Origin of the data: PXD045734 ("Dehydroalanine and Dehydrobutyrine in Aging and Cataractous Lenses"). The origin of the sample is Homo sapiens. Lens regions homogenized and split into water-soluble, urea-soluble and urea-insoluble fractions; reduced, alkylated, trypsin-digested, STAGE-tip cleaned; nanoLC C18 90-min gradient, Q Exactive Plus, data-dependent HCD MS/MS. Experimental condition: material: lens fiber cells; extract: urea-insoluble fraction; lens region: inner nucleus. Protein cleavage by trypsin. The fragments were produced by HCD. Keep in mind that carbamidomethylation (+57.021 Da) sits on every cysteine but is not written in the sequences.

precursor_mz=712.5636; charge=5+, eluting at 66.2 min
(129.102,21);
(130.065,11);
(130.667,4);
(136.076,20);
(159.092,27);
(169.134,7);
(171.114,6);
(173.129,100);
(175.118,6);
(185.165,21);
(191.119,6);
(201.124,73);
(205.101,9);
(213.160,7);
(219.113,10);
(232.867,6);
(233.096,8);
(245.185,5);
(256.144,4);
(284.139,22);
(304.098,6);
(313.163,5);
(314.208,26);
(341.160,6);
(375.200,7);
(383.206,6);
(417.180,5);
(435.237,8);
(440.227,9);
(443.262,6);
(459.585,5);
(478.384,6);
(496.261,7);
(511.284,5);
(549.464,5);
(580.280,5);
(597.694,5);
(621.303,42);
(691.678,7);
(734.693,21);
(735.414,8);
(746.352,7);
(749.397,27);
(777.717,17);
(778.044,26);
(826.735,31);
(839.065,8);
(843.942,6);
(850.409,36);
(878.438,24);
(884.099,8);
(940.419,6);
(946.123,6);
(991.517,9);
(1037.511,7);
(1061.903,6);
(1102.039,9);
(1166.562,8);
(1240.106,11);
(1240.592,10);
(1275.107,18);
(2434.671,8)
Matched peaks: y1 +R (175.12); y3 +YP (435.24); y5 +GE (621.30); y6 +K (749.40); y6^2 (375.20); y7 +E (878.44); y8 +L (991.52); y8^2 (496.26); y17^2 (1037.51); y18^3 +Q (734.69); y19^3 +E (777.72); y20^3 +F (826.74); y21^2 +A (1275.11); y21^3 (850.41); b2 +SI (201.12); b3 +I (314.21); a2 (173.13); int. VA (171.11); int. IV-CO (185.17); int. AF-CO (191.12); int. IV (213.16); int. AF (219.11); int. PW-CO (256.14); int. PW (284.14); int. GPW (341.16); int. PWV (383.21); int. GPWV (440.23); imm Y (136.08); imm W (159.09)
Best candidate: SIIVSAGPWVAFEQSN(deam)FRGEMFILEKGEYPR (0.35); another sequence or form (0.65)